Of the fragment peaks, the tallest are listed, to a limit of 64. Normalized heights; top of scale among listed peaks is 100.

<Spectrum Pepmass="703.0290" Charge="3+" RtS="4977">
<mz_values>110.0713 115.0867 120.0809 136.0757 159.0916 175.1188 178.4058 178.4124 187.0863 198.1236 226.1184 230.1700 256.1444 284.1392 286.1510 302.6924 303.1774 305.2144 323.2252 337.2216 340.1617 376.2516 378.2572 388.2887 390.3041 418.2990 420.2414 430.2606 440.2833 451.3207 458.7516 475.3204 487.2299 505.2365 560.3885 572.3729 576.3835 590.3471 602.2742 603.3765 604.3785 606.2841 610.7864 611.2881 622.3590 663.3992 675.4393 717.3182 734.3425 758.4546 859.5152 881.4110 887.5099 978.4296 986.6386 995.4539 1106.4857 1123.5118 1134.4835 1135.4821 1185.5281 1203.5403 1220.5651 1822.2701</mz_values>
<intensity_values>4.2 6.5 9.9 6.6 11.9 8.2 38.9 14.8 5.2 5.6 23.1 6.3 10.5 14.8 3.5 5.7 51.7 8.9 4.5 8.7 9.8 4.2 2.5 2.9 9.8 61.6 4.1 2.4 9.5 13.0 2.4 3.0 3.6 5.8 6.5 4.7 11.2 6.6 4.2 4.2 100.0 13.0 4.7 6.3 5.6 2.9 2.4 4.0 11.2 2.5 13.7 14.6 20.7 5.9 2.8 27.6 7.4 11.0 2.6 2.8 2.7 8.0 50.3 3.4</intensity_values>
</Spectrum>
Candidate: (tmtpro)-LWPWPQNFQTSDQR, confident, 99%
Mods: a TMTpro tag on the N-terminus
Bond coverage: 11 of 13
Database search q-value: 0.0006
Taxon: Homo sapiens
Observed mass: 2106.065 Da
Matched peaks: 120.0809 -> imm. F | 159.0916 -> imm. W | 175.1188 -> y(1) | 198.1236 -> PQ-CO internal | 226.1184 -> PQ internal | 256.1444 -> WP-CO internal | 284.1392 -> WP internal | 286.1510 -> y(2)-NH3 | 303.1774 -> y(2) | 305.2144 -> intact tag | 340.1617 -> PQN internal | 390.3041 -> a(1) | 418.2990 -> b(1) | 487.2299 -> y(4)-H2O | 505.2365 -> y(4) | 576.3835 -> a(2) | 602.2742 -> y(10)-NH3^2 | 604.3785 -> b(2) | 606.2841 -> y(5) | 610.7864 -> y(10)^2 | 611.2881 -> y(10)^2 M+1 | 717.3182 -> y(6)-NH3 | 734.3425 -> y(6) | 859.5152 -> a(4) | 881.4110 -> y(7) | 887.5099 -> b(4) | 978.4296 -> y(8)-NH3 | 995.4539 -> y(8) | 1106.4857 -> y(9)-NH3 | 1123.5118 -> y(9) | 1203.5403 -> y(10)-NH3 | 1220.5651 -> y(10)

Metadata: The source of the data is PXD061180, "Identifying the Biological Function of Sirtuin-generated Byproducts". Species of origin: Homo sapiens. The sample: strain: HCT116; material: cell lysate; extract: soluble fraction after 48-58 °C heat gradient; multiplexed treatments: water control, O-acetyl-ADP-ribose, ADP-ribose, nicotinamide, NAD, AMP (1 mM each). Protease for the digest: trypsin. Acquisition details: instrument Orbitrap Fusion Lumos, fragmentation HCD.